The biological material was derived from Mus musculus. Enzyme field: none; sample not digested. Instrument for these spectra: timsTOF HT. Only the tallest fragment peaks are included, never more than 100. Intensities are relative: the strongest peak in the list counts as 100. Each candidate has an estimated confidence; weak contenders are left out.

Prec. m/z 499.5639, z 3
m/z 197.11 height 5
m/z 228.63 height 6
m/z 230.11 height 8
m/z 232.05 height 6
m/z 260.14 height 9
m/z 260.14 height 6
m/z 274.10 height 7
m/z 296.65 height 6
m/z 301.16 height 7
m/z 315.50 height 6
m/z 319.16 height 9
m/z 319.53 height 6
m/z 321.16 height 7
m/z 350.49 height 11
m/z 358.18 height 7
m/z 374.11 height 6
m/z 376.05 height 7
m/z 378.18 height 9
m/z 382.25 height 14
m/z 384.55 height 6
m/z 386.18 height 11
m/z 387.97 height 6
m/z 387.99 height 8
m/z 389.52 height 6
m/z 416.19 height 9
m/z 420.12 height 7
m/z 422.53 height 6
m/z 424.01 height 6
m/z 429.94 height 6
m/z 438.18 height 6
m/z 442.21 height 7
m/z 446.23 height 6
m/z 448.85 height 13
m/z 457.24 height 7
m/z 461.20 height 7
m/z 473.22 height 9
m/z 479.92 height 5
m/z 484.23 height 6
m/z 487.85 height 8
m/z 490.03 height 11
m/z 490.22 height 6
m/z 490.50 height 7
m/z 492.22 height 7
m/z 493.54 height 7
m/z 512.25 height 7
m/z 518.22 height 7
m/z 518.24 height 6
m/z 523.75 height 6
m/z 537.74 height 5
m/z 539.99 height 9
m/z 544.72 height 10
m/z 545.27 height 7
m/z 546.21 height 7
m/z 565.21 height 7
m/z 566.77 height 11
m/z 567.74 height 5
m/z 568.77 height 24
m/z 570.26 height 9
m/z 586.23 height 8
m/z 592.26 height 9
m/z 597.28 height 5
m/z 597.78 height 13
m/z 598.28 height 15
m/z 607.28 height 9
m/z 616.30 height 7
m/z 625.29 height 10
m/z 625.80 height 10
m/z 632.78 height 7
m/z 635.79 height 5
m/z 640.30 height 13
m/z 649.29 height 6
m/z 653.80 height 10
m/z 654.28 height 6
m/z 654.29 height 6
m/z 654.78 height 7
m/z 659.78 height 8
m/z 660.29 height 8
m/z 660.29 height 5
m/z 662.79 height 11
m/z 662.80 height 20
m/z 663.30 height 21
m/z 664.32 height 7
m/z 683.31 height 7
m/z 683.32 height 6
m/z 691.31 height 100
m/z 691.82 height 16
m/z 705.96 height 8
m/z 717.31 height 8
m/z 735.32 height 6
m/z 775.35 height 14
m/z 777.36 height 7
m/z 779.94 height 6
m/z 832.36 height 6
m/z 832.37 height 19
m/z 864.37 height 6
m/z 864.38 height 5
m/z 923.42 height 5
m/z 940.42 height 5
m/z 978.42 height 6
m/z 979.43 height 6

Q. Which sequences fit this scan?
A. MKSGNFGGSRNMGGP (confidence 99%)

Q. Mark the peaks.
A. b14++ = 691.31, b11++ = 568.77, b13++ M+1 = 663.30, b13++ = 662.80, y9 = 832.37, y8 = 775.35, b4-H2O = 386.18, b13-H2O++ = 653.80, b12-H2O++ = 625.29, y3 = 230.11, b13-NH3++ M+1 = 654.78, GSR internal = 301.16, SRN internal = 358.18, y10 = 979.43, b5 = 518.24, y10++ = 490.22, b2 = 260.14, y14++ = 683.32, b13-NH3++ = 654.28

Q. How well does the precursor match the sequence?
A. Error in ppm: +2.6 (calculated m/z 499.5626).

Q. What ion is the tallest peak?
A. m/z: 691.31 | Ion: b14++ | Description: the first 14 residues (MKSGNFGGSRNMGG), charge 2+

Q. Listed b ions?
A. b2, b5, b11, b13 and b14.